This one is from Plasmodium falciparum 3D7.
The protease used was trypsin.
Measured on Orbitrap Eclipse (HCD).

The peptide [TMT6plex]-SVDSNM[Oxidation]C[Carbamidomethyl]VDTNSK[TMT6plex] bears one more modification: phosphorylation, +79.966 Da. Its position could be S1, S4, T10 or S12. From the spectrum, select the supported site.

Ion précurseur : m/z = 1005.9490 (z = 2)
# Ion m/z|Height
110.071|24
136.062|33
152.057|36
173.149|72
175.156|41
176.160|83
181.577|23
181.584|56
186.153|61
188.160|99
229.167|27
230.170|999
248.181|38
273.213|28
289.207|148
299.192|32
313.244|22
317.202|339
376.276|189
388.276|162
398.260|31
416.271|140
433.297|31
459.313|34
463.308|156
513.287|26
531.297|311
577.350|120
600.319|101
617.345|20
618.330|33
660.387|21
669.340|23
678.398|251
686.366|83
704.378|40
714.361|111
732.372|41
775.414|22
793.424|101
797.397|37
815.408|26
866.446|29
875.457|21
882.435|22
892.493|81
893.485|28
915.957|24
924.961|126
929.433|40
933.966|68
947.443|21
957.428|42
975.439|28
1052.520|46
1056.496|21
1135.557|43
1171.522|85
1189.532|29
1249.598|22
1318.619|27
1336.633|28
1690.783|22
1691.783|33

The location is S4: [TMT6plex]-SVDS[Phospho]NM[Oxidation]C[Carbamidomethyl]VDTNSK[TMT6plex]. Fits S4, not S1: b1 at 317.202, b2 at 416.271 and b3 at 531.297. Supporting ion data: y4 at 678.398, y5 at 793.424 and y6 at 892.493. Fit: S4, not T10. The signal assigned to y2 at 463.308, y3 at 577.350 and y4 at 678.398 is compatible with S4 and not with S12.

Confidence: high
Fragment matches: 230.170 is cleaved tag, 289.207 is a1, 317.202 is b1, 376.276 is y1, 388.276 is a2, 398.260 is b2-H2O, 416.271 is b2, 463.308 is y2, 513.287 is b3-H2O, 531.297 is b3, 577.350 is y3, 600.319 is b4-H3PO4, 660.387 is y4-H2O, 678.398 is y4, 714.361 is b5-H3PO4, 775.414 is y5-H2O, 793.424 is y5, 892.493 is y6, 1052.520 is y7, 1135.557 is y8-CH4SO, 1249.598 is y9-CH4SO